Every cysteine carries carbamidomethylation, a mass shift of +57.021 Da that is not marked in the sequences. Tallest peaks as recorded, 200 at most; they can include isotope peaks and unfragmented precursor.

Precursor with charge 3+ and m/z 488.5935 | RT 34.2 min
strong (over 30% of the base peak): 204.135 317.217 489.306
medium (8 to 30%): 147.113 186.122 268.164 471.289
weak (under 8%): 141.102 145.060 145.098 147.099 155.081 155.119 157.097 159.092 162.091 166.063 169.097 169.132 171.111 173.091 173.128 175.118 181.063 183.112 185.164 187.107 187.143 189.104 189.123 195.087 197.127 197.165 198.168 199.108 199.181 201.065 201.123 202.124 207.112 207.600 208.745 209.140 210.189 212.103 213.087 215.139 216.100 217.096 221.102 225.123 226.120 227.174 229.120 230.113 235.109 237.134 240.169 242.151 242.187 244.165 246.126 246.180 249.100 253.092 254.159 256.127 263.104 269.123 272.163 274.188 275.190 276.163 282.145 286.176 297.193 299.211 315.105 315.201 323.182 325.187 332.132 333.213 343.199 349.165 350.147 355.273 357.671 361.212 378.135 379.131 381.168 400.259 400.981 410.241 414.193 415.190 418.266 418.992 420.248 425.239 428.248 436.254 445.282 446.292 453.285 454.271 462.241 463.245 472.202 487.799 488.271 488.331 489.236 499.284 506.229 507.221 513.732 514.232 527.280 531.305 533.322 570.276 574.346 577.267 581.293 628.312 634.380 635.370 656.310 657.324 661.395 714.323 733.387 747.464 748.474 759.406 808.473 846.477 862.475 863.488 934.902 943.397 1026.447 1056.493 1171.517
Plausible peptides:
- RPCLEFSQLSVK	90%
Mods: only the fixed ones
Chemical formula: C64H106N18O19S
Precursor mass error: -1.1 ppm
Source protein: Lipase member I (LIPI, Q6XZB0)
Protein positions: 19-30
Organism: Homo sapiens
Precursor neutral mass: 1462.759 Da
Stretches of unproven order: R1-P2
Labelled peaks: 147.113 y1, 656.310 b5, 414.193 b3, 215.139 y4-NH3 2+, 661.395 y6, 333.213 y3, 499.284 a4, 207.600 b3 2+, 315.201 y3-H2O, 527.280 b4, 254.159 b2, 237.134 b2-NH3, 246.180 y2, 446.292 y4, 574.346 y5

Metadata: Biological source: Homo sapiens. The digest was prepared with trypsin. The data come from Q Exactive HF.